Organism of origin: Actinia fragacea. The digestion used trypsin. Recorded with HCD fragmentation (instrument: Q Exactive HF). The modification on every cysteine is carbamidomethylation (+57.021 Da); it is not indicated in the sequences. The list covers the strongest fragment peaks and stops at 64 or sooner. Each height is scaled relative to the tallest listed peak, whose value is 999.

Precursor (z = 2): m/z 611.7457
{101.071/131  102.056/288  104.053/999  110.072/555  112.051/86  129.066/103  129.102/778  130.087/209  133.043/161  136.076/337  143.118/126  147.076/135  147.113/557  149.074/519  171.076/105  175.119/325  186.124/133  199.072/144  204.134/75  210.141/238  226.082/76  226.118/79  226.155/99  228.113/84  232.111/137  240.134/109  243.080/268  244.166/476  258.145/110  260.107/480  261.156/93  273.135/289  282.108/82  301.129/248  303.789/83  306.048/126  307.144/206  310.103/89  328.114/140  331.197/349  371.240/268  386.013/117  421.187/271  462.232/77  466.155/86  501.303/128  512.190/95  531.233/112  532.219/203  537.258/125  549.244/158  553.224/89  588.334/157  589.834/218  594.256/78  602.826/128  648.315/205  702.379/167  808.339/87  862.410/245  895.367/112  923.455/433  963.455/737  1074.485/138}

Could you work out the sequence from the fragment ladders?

A precursor at m/z 611.7457 with charge 2+ means a neutral mass of 1221.477 Da.

y ladder, starting at 19.018 for water plus a proton, read from the C-terminus:
y1 147.113: +128.095 = K
y2 307.144: +160.031 = C(+57.02)
y3 421.187: +114.043 = N
y4 549.244: +128.057 = Q
y5 648.315: +99.071 = V
y6 808.339: +160.024 = C(+57.02)
Intact peptide (MH+) less the final y ion: 414.15 = unidentified residues

Stepping through the b ions from the N-terminus, beginning from a proton (1.007):
b ion 199.072: +198.065 = unidentified residues
b ion 328.114: +129.042 = E

The complement of y 808.339 lies 87.04 from b 328.114: S

Together the steps give (198.065 Da)ESCVQNCK, with each open stretch written as its mass.

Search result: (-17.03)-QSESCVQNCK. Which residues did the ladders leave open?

198.065 = (-17.03)-QS (calculated 198.064)
Calculated mass 1221.475 Da; observed 1221.477 Da.

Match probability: 99%
Assignments:
147.113	y1 +K
307.144	y2 +C
421.187	y3 +N
549.244	y4 +Q
648.315	y5 +V
808.339	y6 +C
199.072	b2 +(-17.03)-QS
328.114	b3 +E
129.102	y1-H2O
130.087	y1-NH3
531.233	y4-H2O
532.219	y4-NH3
310.103	b3-H2O
171.076	a2
101.071	immonium Q
102.056	immonium E
133.043	immonium C(cam)